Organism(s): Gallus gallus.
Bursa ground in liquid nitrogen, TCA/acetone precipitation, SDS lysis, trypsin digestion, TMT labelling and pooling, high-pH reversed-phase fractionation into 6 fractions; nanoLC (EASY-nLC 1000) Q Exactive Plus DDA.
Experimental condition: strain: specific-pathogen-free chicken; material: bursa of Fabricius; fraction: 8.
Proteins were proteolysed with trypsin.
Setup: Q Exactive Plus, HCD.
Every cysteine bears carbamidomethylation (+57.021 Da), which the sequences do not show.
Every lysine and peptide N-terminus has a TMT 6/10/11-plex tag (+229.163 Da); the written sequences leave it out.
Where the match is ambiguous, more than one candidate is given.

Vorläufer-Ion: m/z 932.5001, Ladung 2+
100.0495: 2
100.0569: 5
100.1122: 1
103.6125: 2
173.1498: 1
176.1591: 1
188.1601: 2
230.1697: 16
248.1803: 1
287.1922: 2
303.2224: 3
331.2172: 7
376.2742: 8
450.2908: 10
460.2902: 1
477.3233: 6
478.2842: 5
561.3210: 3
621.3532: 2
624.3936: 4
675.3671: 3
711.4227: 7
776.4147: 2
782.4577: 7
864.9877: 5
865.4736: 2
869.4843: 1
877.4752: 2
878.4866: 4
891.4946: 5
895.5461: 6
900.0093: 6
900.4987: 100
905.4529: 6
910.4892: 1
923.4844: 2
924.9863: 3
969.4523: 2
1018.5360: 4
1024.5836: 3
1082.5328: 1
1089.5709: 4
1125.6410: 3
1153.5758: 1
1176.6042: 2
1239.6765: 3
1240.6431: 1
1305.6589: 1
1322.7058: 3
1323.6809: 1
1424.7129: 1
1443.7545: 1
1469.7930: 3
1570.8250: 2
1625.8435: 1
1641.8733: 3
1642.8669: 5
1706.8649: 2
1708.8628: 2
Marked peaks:
ion	m/z
y1+	376.2742
y2+	477.3233
y3+	624.3936
y4+	711.4227
y5+	782.4577
y6+	895.5461
y7+	1024.5836
y8+	1125.6410
y9+	1239.6765
b1+	331.2172
b2+	478.2842
b6+	969.4523
b7+	1082.5328
b8+	1153.5758
y2-NH3+	460.2902
y10-CH4SO+	1322.7058
b3-CH4SO+	561.3210
b4-CH4SO+	675.3671
b5-CH4SO+	776.4147
b6-CH4SO+	905.4529
b7-CH4SO+	1018.5360
b8-CH4SO+	1089.5709
b9-CH4SO+	1176.6042
b10-CH4SO+	1323.6809
a1+	303.2224
a2+	450.2908
precursor-CH4SO++	900.4987
precursor-H2O++	923.4844
intact tag	230.1697
Proposed sequence: TFM(+15.99)NTELASFTK (near certain)
Molecular formula: C78[13C]8H136N16[15N]2O25S
Calculated mass: 1862.9854 Da
Share of listed intensity explained: 76%
Bond coverage: 11 of 11
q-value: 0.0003
Protein: Protein S100-A11 (S100A11, P24479)
Taxon: Gallus gallus
Observed mass: 1862.986 Da
Order not fixed by the main ion series: none